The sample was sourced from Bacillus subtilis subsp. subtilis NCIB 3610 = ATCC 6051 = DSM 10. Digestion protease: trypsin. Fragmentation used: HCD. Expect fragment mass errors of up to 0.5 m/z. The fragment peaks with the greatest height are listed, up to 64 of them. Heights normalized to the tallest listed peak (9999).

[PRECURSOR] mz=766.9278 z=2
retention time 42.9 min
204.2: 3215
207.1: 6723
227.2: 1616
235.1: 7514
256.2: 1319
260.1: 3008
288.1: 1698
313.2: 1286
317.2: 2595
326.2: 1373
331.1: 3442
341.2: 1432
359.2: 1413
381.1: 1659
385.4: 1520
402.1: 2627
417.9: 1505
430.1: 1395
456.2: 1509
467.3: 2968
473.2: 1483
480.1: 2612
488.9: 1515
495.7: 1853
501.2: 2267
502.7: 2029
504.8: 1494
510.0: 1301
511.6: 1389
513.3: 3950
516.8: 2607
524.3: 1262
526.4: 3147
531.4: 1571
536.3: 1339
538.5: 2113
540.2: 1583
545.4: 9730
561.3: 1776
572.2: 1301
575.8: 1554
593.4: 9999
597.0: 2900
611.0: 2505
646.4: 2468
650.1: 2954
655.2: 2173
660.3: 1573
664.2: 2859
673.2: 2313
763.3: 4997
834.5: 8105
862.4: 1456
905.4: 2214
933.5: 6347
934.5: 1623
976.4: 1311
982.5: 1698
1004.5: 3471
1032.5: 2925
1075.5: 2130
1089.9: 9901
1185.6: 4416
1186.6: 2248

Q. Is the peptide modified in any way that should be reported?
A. No, there is none to report.

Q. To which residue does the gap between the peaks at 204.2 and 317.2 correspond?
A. The gap amounts to 113.0; the matching residue is leucine or isoleucine (L/I) at residue mass 113.1.

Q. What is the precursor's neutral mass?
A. The value is 1531.841 Da, the product of (m/z − 1.00728) and 2.

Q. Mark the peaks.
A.
  204.2 y2
  207.1 a2
  235.1 b2
  317.2 y3
  513.3 y5
  593.4 y11^2
  650.1 y12^2
  660.3 y6 or a6
  1185.6 y11
  1186.6 y11 isotope

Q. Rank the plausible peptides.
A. SFIPENGKFPVIGK (99%)

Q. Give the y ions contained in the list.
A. y2, y3, y5, y11 and y12.

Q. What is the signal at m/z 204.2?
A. That's y2 at m/z 204.2, in other words the last 2 residues (GK), charge 1+.